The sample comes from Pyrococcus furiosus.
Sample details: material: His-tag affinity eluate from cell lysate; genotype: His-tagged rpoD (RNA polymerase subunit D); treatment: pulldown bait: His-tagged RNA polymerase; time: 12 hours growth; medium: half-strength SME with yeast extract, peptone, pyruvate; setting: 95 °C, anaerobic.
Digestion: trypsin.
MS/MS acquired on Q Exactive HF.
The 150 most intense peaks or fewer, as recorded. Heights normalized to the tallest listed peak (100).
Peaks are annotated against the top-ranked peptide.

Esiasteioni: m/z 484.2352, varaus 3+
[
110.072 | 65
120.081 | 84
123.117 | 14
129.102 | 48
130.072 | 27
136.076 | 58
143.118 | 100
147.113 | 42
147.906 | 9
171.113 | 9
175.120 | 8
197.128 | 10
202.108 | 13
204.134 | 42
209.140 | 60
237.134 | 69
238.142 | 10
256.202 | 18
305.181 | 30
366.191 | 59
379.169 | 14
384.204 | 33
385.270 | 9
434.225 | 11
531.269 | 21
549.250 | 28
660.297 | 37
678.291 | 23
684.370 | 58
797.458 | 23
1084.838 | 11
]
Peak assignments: y1 +K (147.113); y2 +G (204.134); y3 +T (305.181); y4 +E (434.225); y5 +D (549.250); y6 +E (678.291); b2 +HV (237.134); b3 +F (384.204); b4 +F (531.269); y1-H2O (129.102); b3-H2O (366.191); a2 (209.140); immonium H (110.072); immonium F (120.081)
Call: HVFFELEDETGK
Match probability: 0.99
Modifications: none | Elemental formula: C66H95N15O22 | Precursor error: +4.2 ppm | Explained intensity: 59% | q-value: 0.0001 | Protein: tRNA(Ile2) 2-agmatinylcytidine synthetase TiaS (tiaS, A0A5C0XU96) | Location: 284-295 | Protein's organism: Pyrococcus furiosus | Residues the ladder does not order: H1-V2, E5-L6